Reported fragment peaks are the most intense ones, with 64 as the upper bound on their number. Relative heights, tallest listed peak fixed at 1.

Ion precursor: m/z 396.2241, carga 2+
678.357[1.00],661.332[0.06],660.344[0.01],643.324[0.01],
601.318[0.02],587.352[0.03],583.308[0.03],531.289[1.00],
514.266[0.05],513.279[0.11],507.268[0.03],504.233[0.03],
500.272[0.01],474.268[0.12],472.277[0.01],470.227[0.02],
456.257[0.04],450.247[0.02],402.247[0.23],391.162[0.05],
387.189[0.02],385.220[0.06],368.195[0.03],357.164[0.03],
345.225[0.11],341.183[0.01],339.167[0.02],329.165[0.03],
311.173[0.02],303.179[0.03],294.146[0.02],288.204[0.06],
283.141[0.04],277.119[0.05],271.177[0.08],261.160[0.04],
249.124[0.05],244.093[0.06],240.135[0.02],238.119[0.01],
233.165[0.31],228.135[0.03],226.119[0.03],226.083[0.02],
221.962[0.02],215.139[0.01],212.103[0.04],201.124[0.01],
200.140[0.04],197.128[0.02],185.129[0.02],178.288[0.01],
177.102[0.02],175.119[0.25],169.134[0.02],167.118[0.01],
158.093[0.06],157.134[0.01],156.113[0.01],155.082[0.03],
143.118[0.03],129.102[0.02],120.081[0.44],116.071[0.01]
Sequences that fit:
- IFGEVAR (fairly high, 85%)
Mods: none
Intensity explained: 69%
Marked peaks: y1 +R at 175.119 | y3 +VA at 345.225 | y4 +E at 474.268 | y5 +G at 531.289 | y6 +F at 678.357 | b2 +IF at 261.160 | y1-17 at 158.093 | y4-18 at 456.257 | y5-18 at 513.279 | y5-17 at 514.266 | y6-18 at 660.344 | y6-17 at 661.332 | a2 at 233.165 | F immonium at 120.081

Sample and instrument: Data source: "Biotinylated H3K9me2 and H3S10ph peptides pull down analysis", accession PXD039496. Organism: Mus musculus. Mouse spermatogonial stem cells were differentiated in vitro for 48 h by co-culture with testicular somatic cells, and lysates were used for pull-down with biotinylated histone H3 peptides. Unmodified H3, H3K9me2 and H3S10ph peptide baits (three replicates each) were compared to identify modification-specific binding proteins. Conditions of this sample: strain: EGFP-SSC cell line; material: spermatogonial stem cell lysate; treatment: H3S10ph peptide bait; time: 48 h differentiation co-culture; extract: biotin-streptavidin peptide pull-down, on-bead digest. Digestion protease: trypsin. Data were collected on Orbitrap Fusion Lumos. Note that fragments of known charge are reported as if singly charged.